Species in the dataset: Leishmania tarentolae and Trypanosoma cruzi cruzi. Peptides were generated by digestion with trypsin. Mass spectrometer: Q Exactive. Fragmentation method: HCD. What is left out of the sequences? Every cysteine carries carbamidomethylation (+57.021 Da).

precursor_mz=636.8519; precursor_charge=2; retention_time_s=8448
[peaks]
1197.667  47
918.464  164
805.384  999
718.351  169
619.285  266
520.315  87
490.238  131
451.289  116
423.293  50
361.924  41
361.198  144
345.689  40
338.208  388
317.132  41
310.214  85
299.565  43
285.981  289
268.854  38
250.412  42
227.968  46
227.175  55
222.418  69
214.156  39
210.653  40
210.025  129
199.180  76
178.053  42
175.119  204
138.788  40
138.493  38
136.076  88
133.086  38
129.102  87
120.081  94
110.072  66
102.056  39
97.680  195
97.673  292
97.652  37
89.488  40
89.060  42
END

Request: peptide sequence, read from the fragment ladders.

The uncharged mass of the precursor at m/z 636.8519 (2+) is 1271.689 Da.

In the y series, reading runs from the C-terminus and begins at water plus a proton (19.018):
y1 175.119: +156.101 = R
y2 361.198: +186.079 = W
y3 490.238: +129.040 = E
y4 619.285: +129.047 = E
y5 718.351: +99.066 = V
y6 805.384: +87.033 = S
y7 918.464: +113.080 = L/I
Last y ion to whole peptide (MH+): 354.23 = a gap that this step does not resolve

What the steps support is [354.23 Da]LSVEEWR; they leave the rest open. I and L are not distinguished.

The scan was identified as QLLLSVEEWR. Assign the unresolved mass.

QLL weighs 354.227, for the gap of 354.23.
Total: 1271.687 Da calculated, 1271.689 Da from the precursor.

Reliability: 0.99
Fragment annotation: 805.384 -> y(6) | 338.208 -> b(3)-NH3 | 619.285 -> y(4) | 175.119 -> y(1) | 718.351 -> y(5) | 918.464 -> y(7) | 361.198 -> y(2) | 490.238 -> y(3) | 451.289 -> b(4)-NH3 | 199.180 -> int. LL-CO | 227.175 -> int. LL | 102.056 -> E immonium | 214.156 -> a(2)